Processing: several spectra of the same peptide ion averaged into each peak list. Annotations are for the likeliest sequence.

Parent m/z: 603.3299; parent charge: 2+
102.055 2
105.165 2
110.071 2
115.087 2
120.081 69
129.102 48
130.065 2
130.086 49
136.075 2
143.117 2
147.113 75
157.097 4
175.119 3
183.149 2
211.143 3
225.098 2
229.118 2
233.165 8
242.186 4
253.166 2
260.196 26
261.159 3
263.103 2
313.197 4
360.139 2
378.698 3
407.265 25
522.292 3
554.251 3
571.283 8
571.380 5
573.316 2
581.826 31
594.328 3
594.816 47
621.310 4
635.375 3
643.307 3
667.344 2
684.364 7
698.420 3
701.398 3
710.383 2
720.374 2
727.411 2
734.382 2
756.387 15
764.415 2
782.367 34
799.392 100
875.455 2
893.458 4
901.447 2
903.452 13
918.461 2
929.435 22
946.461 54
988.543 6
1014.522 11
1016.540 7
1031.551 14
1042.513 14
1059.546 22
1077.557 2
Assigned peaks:
mz,ion
102.055,immonium E
120.081,immonium F
129.102,a1
130.086,y1-17
147.113,y1
157.097,b1
229.118,int. LD
233.165,int. FL-28
242.186,y2-18
260.196,y2
261.159,int. FL
263.103,int. DF
313.197,b2
407.265,y3
522.292,y4
554.251,b4-17
571.283,b4
594.328,p-18^2
594.816,p-17^2
635.375,y5
667.344,b5-17
684.364,b5
764.415,y6
782.367,b6-17
799.392,b6
875.455,y7-18
893.458,y7
918.461,a7
929.435,b7-17
946.461,b7
1031.551,y8-18
1042.513,b8-17
1059.546,b8
Hits:
  (carb)-LREELDFLK (0.99)
Mods: carbamylation on the N-terminus
Formula: C54H88N14O17
Monoisotopic mass: 1204.6452 Da
Explained intensity: 82%
Cleavages seen: 8 of 8
Protein match: Transcription elongation factor GreA (greA, P0A6W5)
Position in protein: 14-22
Order not fixed by the main ion series: none

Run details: The sample was obtained from Escherichia coli. Peptide fragmentation: HCD.